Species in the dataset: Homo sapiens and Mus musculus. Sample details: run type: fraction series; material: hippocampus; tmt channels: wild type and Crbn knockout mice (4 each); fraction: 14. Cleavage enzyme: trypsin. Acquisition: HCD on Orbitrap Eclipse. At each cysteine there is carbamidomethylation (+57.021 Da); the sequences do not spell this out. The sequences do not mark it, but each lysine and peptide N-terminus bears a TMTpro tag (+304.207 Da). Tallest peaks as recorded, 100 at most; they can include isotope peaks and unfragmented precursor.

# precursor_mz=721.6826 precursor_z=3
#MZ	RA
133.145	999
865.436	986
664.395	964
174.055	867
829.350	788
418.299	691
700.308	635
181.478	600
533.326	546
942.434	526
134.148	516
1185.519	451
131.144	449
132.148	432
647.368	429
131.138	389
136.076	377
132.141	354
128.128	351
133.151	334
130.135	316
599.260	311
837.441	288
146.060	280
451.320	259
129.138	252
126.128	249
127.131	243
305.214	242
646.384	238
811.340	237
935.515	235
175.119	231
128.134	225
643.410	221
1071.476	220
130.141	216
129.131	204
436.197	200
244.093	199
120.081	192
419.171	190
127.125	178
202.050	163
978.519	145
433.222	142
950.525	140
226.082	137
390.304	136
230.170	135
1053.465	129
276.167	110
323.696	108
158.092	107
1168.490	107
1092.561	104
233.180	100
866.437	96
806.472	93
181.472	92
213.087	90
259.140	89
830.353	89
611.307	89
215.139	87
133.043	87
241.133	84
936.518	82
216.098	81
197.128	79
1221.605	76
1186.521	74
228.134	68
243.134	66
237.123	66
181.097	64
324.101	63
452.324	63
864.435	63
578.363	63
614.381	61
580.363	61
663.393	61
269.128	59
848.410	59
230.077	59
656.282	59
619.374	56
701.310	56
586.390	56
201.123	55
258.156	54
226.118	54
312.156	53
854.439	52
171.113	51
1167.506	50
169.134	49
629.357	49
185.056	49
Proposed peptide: LDNW[Dioxidation]LNELETYCTR
Match probability: 90%
Modifications: dioxidation on W4
Elemental formula: C87[13C]7H144N22[15N]2O32S
Error: -0.7 ppm
Intensity explained: 72%
Bond coverage: 13 of 13
Measured neutral mass: 2162.026 Da
Residues the ladder does not order: none
Labelled peaks: 126.128 reporter, 127.125 reporter, 127.131 reporter, 128.128 reporter, 128.134 reporter, 129.131 reporter, 129.138 reporter, 130.135 reporter, 130.141 reporter, 131.138 reporter, 131.144 reporter, 132.141 reporter, 132.148 reporter, 133.043 imm(C(cam)), 133.145 reporter, 133.151 reporter, 134.148 reporter, 136.076 imm(Y), 158.092 y1-NH3+, 175.119 y1+, 215.139 int(EL-CO), 216.098 int(NE-CO), 226.082 int(NE-H2O), 228.134 int(LN), 230.077 int(DN), 243.134 int(EL), 244.093 int(NE), 258.156 y2-H2O+, 259.140 y2-NH3+, 276.167 y2+, 305.214 whole tag, 324.101 int(YC), 390.304 a1+, 418.299 b1+, 419.171 y3-NH3+, 436.197 y3+, 533.326 b2+, 599.260 y4+, 619.374 a3+, 629.357 b3-H2O+, 647.368 b3+, 700.308 y5+, 701.310 y5+ M+1, 811.340 y6-H2O+, 829.350 y6+, 830.353 y6+ M+1, 837.441 a4+, 848.410 b4-NH3+, 865.436 b4+, 866.437 b4+ M+1, 942.434 y7+, 950.525 a5+, 978.519 b5+, 1053.465 y8-H2O+, 1071.476 y8+, 1092.561 b6+, 1167.506 y9-H2O+, 1168.490 y9-NH3+, 1185.519 y9+, 1186.521 y9+ M+1, 1221.605 b7+